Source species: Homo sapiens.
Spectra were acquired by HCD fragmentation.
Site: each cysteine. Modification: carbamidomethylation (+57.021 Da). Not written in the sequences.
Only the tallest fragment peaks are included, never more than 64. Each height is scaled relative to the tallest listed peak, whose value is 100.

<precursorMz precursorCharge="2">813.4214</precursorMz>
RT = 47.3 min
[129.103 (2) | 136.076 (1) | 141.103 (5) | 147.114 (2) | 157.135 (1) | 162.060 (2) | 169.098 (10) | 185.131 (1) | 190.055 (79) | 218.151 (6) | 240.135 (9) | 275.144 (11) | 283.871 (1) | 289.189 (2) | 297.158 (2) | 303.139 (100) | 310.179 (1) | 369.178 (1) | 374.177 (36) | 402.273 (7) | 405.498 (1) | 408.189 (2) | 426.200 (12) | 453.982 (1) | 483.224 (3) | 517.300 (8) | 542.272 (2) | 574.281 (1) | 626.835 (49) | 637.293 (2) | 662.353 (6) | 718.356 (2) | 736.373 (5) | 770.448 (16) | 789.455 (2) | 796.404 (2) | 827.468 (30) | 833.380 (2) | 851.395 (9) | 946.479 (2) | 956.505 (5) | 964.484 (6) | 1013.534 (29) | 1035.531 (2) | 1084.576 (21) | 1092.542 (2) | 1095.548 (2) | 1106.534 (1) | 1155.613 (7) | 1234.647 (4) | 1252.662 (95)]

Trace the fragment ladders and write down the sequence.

The precursor appears at m/z 813.4214 with charge 2+; its neutral mass is 1624.828 Da.

y ladder, read from the C-terminal end, beginning with water plus a proton (19.018):
y1 147.114: +128.096 = K
y2 218.151: +71.037 = A
y3 289.189: +71.038 = A
y4 402.273: +113.084 = L/I
y5 517.300: +115.027 = D
y 770.448: +253.148 = perhaps P + R (order unknown)
y 827.468: +57.020 = G
y 956.505: +129.037 = E
y 1013.534: +57.029 = G
y 1084.576: +71.042 = A
y 1155.613: +71.037 = A
y 1252.662: +97.049 = P
Taking the last y ion from MH+ leaves 373.17 = an unassigned stretch

We read the b series from the N-terminus, starting from a proton (1.007):
b1 190.055: +189.048 = M(+15.99) with the terminal +42.01
b2 303.139: +113.084 = L/I
b3 374.177: +71.038 = A
b5 542.272: +168.095 = perhaps A + P (order unknown)

The steps fix (ac)-M(ox)LAPAAGEG[253.148]DLAAK, where a mass stands for residues that they leave open. I and L are not distinguished.

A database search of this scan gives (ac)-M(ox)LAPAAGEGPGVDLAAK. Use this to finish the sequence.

The gap of 253.148 is PGV, calculated 253.143.
Calculated mass 1624.813 Da; observed 1624.828 Da.

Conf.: near certain
Fragment assignments: {"129.103": "y1-18", "141.103": "internal AP-28", "147.114": "y1", "157.135": "internal LA-28", "162.060": "a1", "169.098": "internal AP", "185.131": "internal LA", "190.055": "b1", "218.151": "y2", "240.135": "internal APA", "275.144": "a2", "289.189": "y3", "297.158": "internal PAAG", "303.139": "b2", "310.179": "b3-64", "369.178": "internal PGVD", "374.177": "b3", "402.273": "y4", "426.200": "internal PAAGE", "483.224": "internal PAAGEG", "517.300": "y5", "542.272": "b5", "626.835": "y14^2", "662.353": "y15^2", "770.448": "y8", "827.468": "y9", "956.505": "y10", "1013.534": "y11", "1084.576": "y12", "1155.613": "y13", "1234.647": "y14-18", "1252.662": "y14"}